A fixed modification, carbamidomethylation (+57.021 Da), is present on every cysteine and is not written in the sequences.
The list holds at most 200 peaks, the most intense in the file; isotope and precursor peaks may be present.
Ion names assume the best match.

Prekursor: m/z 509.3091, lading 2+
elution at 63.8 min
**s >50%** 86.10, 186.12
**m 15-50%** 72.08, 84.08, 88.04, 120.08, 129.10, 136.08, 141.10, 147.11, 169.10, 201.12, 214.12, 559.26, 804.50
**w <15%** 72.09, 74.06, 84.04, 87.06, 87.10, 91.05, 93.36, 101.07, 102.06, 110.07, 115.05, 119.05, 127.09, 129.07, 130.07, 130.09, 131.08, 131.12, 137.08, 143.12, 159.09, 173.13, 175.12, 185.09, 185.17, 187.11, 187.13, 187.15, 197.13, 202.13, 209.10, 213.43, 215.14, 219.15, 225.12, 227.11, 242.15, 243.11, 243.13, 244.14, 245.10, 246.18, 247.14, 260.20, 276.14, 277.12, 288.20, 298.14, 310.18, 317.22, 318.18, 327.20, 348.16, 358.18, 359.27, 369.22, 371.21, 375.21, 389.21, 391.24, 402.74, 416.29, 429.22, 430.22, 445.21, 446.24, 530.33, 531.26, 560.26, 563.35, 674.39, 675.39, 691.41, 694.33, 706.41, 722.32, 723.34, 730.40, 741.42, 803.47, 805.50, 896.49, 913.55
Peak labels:
| m/z | ion |
|---|---|
| 147.11 | y1 |
| 246.18 | y2 |
| 317.22 | y3 |
| 416.29 | y4 |
| 563.35 | y5 |
| 691.41 | y6 |
| 804.50 | y7 |
| 214.12 | b2 |
| 327.20 | b3 |
| 129.10 | y1-H2O |
| 130.09 | y1-NH3 |
| 674.39 | y6-NH3 |
| 310.18 | b3-NH3 |
| 87.06 | a1 |
| 186.12 | a2 |
| 219.15 | int. FV-CO |
| 242.15 | int. LQ |
| 247.14 | int. FV |
| 276.14 | int. QF |
| 318.18 | int. FVA |
| 375.21 | int. QFV |
| 446.24 | int. QFVA |
| 72.08 | imm. V |
| 84.04 | imm. Q-NH3 |
| 84.08 | imm. K-NH3 |
| 86.10 | imm. L/I |
| 101.07 | imm. Q |
| 120.08 | imm. F |
| 87.10 | imm. L/I 13C |
| 187.13 | a2 13C |
| 675.39 | y6-NH3 13C |
| 805.50 | y7 13C |
Ranked matches: {"NVLQFVAVK": 0.99}
Modifications: none
Calculated monoisotopic mass: 1016.6019 Da
From protein: Nudix hydrolase domain-containing protein (DPMN_008342, A0A9D4MZ36)
Protein positions: 140-148
Taxon: Dreissena polymorpha

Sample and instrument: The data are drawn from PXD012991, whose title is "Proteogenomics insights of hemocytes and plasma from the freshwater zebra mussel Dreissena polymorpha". Sample organism: Dreissena polymorpha. Enzyme used for proteolysis: trypsin. The measurements were made on Q Exactive.